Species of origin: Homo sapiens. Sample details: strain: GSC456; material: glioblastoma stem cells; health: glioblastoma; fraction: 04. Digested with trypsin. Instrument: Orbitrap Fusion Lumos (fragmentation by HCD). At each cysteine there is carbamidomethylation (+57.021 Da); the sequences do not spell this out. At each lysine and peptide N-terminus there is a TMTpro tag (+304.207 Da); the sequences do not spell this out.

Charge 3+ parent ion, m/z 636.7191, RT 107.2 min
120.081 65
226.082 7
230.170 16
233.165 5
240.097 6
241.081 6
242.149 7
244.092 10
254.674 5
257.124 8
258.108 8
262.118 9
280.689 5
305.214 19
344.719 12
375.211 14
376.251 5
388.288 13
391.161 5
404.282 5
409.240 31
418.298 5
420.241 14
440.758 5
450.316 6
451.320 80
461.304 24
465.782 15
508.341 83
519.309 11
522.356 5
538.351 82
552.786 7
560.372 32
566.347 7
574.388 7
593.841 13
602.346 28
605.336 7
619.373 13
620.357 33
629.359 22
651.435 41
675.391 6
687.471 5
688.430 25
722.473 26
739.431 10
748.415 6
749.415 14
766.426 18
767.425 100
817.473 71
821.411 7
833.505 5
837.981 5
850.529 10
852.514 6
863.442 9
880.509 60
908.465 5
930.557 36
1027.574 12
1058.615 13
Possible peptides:
1) GVVQELQQAISK (confidence 99%)
Modified residues: only the fixed ones
Chemical formula: C72[13C]14H148N18[15N]4O25
Mass error: +0.9 ppm
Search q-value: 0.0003
Protein: Elongation factor 1-delta (EEF1D, P29692)
Protein positions: 96-107
Organism: Homo sapiens
Order taken from the database: G1-V2
What each peak is: whole tag 305.21, y1 451.32, b2 461.30, y2 538.35, b3 560.37, y8-NH3^2 602.35, y3 651.44, b4 688.43, y4 722.47, b5 817.47, y5-NH3 833.51, y5 850.53, b6 930.56, b7 1058.62
Another precursor seems to contribute: DVTFLFNEEGK, charge 3, m/z 636.35; its peaks: y2 508.34, b2 519.31, b3 620.36, y4 766.43, b4 767.43, b5 880.51, b6 1027.57